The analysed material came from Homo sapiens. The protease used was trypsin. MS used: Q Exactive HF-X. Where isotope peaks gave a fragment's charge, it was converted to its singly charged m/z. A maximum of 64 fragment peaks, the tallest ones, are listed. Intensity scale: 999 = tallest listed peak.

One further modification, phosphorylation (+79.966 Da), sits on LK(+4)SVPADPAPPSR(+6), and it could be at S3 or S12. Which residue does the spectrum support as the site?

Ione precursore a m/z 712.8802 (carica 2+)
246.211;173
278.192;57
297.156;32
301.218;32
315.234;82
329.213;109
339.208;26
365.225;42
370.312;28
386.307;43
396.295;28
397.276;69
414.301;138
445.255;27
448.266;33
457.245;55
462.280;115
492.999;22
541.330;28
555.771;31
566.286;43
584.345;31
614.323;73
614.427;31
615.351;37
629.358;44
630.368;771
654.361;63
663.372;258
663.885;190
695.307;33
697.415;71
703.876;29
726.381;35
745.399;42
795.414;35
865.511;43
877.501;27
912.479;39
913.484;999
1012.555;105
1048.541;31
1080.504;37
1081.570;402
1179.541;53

The modification is placed on S3, which gives LK(+4)S(ph)VPADPAPPSR(+6). Fits S3, not S12: y4 at 462.280, y6 at 630.368 and y9 at 913.484.

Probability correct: 0.99
Fragment matches: 913.48 is y9; 630.37 is y6; 1081.57 is y11-98; 663.89 is precursor-98^2; 246.21 is b2; 414.30 is b4-98; 462.28 is y4; 1012.56 is y10; 315.23 is b3-98; 697.42 is b7-98; 457.25 is y9^2; 1179.54 is y11; 865.51 is b9-98; 365.23 is y3; 745.40 is y7; 703.88 is precursor-18^2; 445.26 is y4-17